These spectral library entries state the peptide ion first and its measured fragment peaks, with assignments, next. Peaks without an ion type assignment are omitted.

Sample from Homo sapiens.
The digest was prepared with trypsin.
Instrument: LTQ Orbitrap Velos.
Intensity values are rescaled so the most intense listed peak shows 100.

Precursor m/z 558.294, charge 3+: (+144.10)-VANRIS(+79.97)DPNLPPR
145.11|8 <cleaved tag>
175.12|15 <y1>
212.10|4 <int. PN>
216.18|4 <a1>
244.18|4 <b1>
255.15|4 <y2-NH3>
272.17|4 <y2>
293.18|10 <b4²⁺>
352.20|7 <y3-NH3>
369.22|13 <y3>
384.24|9 <b6-H3PO4²⁺>
441.75|84 <b7-H3PO4²⁺>
482.31|6 <y4>
490.74|4 <b7²⁺>
525.64|58 <precursor-H3PO4³⁺>
547.30|16 <b9-H3PO4²⁺>
568.34|5 <b4-NH3>
596.28|3 <b9²⁺>
596.35|3 <y5>
603.84|6 <b10-H3PO4²⁺>
666.36|11 <y12-H3PO4²⁺>
676.38|4 <y6-NH3>
693.40|100 <y6>
Chance of being right: 0.99

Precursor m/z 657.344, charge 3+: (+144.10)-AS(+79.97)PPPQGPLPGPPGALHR
110.07|25 <Imm-H>
127.09|16 <int. GP-CO>
145.11|18 <cleaved tag>
155.08|35 <int. GP>
175.12|26 <y1>
226.12|8 <int. PQ>
285.17|14 <b2-H3PO4>
325.69|18 <y6²⁺>
374.22|62 <y7²⁺>
382.22|13 <b3-H3PO4>
402.73|8 <y8²⁺>
420.22|9 <int. PPPQ>
451.25|32 <y9²⁺>
477.24|22 <int. PPPQG>
553.32|13 <y5>
577.25|23 <b4>
650.37|60 <y6>
704.39|10 <b6-H3PO4>
747.43|24 <y7>
761.41|17 <b7-H3PO4>
802.36|15 <b6>
804.45|31 <y8>
859.38|54 <b7>
884.47|5 <y9-NH3>
901.50|100 <y9>
Chance of being right: 0.99